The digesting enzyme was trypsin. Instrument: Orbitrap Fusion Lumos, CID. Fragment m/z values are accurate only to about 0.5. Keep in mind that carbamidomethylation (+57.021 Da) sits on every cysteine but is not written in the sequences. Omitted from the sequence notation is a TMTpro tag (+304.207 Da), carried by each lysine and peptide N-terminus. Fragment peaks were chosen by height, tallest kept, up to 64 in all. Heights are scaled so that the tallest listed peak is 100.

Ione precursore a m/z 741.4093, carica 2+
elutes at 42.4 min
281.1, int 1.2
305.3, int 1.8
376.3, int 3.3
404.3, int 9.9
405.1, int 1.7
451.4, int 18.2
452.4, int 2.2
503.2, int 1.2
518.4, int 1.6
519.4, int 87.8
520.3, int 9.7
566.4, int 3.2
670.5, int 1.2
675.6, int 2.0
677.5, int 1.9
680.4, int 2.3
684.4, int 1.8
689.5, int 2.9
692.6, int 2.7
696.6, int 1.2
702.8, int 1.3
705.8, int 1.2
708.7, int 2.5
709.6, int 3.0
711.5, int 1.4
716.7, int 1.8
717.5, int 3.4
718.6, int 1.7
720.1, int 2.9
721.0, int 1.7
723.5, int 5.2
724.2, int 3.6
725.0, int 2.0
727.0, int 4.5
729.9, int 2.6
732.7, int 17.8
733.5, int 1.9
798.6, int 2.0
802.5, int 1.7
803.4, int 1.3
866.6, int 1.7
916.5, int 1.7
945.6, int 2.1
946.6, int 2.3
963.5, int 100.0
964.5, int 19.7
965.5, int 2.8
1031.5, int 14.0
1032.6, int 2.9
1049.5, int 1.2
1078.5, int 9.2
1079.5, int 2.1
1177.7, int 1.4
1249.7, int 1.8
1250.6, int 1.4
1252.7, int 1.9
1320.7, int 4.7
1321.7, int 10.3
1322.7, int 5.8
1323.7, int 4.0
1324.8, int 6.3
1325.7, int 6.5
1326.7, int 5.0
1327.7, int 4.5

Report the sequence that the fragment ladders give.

Given a precursor m/z of 741.4093 and a charge of 2+, the neutral mass equals 1480.804 Da.

Take water plus a proton (19.018) as the start and read the y series from the C-terminus:
y1 451.4: +432.4 = K(+304.21)
y2 566.4: +115.0 = D
y3 680.4: +114.0 = N
y 963.5: +283.1 = a gap that may be P + W (this step gives no order)
y 1078.5: +115.0 = D
Step from the last y ion to MH+: 403.3 = V with the terminal +304.21

b-ion ladder, read starting at the N-terminus, from a single proton (1.007):
b1 404.3: +403.3 = V with the terminal +304.21
b2 519.4: +115.1 = D
b 802.5: +283.1 = a gap that may be P + W (this step gives no order)
b 916.5: +114.0 = N
b 1031.5: +115.0 = D
What is left from the last b ion to MH+ less water: 432.3 = K(+304.21)

That gives VD[283.1 Da]NDK; these steps do not settle the rest.

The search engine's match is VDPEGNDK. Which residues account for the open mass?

Gap 283.1 -> PEG (283.117)
Total: 1480.802 Da calculated, 1480.804 Da from the precursor.

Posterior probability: 0.99
Ions assigned:
ion	m/z
y1	451.4
y2	566.4
y3	680.4
y6	963.5
y7	1078.5
b1	404.3
b2	519.4
b5	802.5
b6	916.5
b7	1031.5
y6-18	945.6
y6-17	946.6
a1	376.3
a4	717.5
prec-18^2	732.7
b1 iso1	405.1
y1 iso1	452.4
b2 iso1	520.3
y6 iso1	964.5
b7 iso1	1032.6
y7 iso1	1079.5